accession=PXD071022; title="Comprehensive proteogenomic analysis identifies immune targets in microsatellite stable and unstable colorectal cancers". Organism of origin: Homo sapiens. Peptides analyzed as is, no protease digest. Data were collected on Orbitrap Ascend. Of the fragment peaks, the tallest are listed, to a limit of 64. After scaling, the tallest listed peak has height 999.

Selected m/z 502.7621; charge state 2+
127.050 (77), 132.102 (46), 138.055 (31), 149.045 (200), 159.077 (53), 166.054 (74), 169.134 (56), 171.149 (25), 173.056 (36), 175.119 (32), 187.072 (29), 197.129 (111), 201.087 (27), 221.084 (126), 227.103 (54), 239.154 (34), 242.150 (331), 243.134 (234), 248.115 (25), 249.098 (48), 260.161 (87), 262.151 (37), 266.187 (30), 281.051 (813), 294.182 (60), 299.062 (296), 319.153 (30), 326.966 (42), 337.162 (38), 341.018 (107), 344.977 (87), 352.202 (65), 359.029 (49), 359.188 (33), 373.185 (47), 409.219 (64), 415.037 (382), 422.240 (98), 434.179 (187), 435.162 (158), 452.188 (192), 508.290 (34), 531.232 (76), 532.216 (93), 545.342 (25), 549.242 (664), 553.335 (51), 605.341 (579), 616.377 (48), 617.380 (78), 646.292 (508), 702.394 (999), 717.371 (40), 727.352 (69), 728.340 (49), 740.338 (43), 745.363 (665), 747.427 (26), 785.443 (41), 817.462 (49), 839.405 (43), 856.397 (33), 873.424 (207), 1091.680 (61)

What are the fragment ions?
y1 132.102
y2 260.161
y5 553.335
b3 337.162
b4 452.188
b5 549.242
b6 646.292
b7 745.363
b7^2+ 373.185
b8 873.424
y2-18 242.150
y2-17 243.134
b2-18 248.115
b2-17 249.098
b3-18 319.153
b4-18 434.179
b4-17 435.162
b5-18 531.232
b5-17 532.216
b7-18 727.352
b7-17 728.340
b8-17 856.397
a7 717.371
internal PPV 294.182
internal PPVQ 422.240

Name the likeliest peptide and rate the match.
QHADPPVQI
Reliability: 99%
Lower-ranked matches: -

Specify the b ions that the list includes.
b3, b4, b5, b6, b7 and b8.

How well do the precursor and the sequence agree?
The theoretical value, m/z 502.7616, yields a relative error of +0.9 ppm.